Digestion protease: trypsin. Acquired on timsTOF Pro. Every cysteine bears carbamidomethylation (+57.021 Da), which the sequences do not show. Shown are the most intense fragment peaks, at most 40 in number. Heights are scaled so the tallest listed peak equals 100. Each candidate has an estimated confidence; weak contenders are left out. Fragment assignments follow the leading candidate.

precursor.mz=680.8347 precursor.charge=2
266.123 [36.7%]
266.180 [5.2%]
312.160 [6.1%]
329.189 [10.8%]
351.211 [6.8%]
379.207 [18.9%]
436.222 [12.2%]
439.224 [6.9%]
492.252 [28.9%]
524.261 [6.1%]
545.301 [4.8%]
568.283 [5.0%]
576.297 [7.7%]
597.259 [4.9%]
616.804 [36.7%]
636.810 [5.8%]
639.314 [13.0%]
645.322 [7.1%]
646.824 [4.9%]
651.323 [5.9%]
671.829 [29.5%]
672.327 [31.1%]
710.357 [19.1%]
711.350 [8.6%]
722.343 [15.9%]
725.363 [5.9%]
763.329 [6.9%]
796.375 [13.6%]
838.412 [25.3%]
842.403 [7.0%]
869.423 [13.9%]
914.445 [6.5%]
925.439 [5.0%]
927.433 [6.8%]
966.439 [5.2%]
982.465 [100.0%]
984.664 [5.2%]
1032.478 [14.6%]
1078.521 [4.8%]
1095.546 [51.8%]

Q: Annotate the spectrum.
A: b3 = 266.12; y3-NH3 = 312.16; y3 = 329.19; a4 = 351.21; b4 = 379.21; b5 = 436.22; y4 = 492.25; y11++ = 616.80; y12-NH3++ = 636.81; y5 = 639.31; y12++ = 645.32; b7 = 651.32; prec-H2O++ = 671.83; prec-NH3++ = 672.33; y6 = 710.36; b8 = 722.34; y7 = 838.41; b9 = 869.42; y8 = 925.44; y9 = 982.47; b10 = 1032.48; y10-NH3 = 1078.52; y10 = 1095.55

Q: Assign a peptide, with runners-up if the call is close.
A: AGHLGSQAFYPGR (99%)